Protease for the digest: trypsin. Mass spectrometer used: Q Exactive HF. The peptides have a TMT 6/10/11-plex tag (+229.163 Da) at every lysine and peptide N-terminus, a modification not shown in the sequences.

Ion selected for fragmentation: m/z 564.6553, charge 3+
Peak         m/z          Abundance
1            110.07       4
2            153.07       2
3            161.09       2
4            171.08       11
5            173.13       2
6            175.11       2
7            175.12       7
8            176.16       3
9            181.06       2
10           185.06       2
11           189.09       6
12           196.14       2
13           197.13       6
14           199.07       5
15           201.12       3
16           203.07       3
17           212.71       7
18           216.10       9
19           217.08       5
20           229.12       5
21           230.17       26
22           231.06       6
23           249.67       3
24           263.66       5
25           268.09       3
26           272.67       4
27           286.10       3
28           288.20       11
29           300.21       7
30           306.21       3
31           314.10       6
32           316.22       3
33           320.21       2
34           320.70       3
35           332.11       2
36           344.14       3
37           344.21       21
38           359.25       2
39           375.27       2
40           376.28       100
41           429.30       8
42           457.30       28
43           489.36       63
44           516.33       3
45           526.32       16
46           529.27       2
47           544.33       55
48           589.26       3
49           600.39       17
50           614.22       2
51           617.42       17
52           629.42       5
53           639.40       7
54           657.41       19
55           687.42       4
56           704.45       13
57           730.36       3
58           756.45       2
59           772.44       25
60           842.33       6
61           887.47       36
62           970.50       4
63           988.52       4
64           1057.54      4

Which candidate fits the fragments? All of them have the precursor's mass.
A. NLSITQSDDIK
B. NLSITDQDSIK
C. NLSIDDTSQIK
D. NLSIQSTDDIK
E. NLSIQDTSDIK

(C)

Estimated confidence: 0.99
Fragment assignments:
m/z 161.09: int TS-CO
m/z 171.08: int TS-H2O
m/z 173.13: int LS-CO
m/z 189.09: int TS
m/z 199.07: int DT-H2O
m/z 201.12: int LS
m/z 203.07: int DD-CO
m/z 216.10: int SQ
m/z 217.08: int DT
m/z 229.12: int ID
m/z 230.17: intact tag
m/z 231.06: int DD
m/z 314.10: int DDT-H2O
m/z 316.22: a1
m/z 332.11: int DDT
m/z 344.14: int IDD
m/z 344.21: b1
m/z 359.25: y1-NH3
m/z 376.28: y1
m/z 429.30: a2
m/z 457.30: b2
m/z 489.36: y2
m/z 516.33: a3
m/z 526.32: b3-H2O
m/z 544.33: b3
m/z 600.39: y3-NH3
m/z 617.42: y3
m/z 629.42: a4
m/z 639.40: b4-H2O
m/z 657.41: b4
m/z 687.42: y4-NH3
m/z 704.45: y4
m/z 772.44: b5
m/z 887.47: b6
m/z 970.50: b7-H2O
m/z 988.52: b7
m/z 1057.54: b8-H2O